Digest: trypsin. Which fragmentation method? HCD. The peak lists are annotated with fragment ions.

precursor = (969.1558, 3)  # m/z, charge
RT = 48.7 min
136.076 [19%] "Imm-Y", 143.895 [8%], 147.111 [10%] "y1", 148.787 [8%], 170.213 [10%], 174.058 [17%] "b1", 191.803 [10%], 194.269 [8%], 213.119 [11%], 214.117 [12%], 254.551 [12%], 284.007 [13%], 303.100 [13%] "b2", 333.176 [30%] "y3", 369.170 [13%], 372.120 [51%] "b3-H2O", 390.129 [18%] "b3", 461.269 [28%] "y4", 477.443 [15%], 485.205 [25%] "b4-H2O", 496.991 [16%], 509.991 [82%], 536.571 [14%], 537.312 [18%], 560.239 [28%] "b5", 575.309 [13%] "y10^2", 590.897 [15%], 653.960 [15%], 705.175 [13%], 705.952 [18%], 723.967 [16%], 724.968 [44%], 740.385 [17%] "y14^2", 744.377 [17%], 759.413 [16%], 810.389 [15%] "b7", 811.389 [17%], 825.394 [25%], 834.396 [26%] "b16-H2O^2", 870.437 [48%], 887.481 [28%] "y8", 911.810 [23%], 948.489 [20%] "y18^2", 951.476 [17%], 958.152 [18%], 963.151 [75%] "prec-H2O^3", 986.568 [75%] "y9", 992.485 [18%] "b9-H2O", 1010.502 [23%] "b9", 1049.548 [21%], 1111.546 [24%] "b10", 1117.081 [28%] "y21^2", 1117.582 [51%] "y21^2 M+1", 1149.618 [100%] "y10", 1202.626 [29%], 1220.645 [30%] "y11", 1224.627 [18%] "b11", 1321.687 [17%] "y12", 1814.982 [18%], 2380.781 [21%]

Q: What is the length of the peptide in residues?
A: It has 27 residues.

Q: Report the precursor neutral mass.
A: Evaluating 3 × (m/z − 1.00728) gives 2904.446 Da.

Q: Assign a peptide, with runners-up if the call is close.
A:
#1 [+42.0106]-MESLGLHTVTLSDGTTAYVQQAVKGEK	99%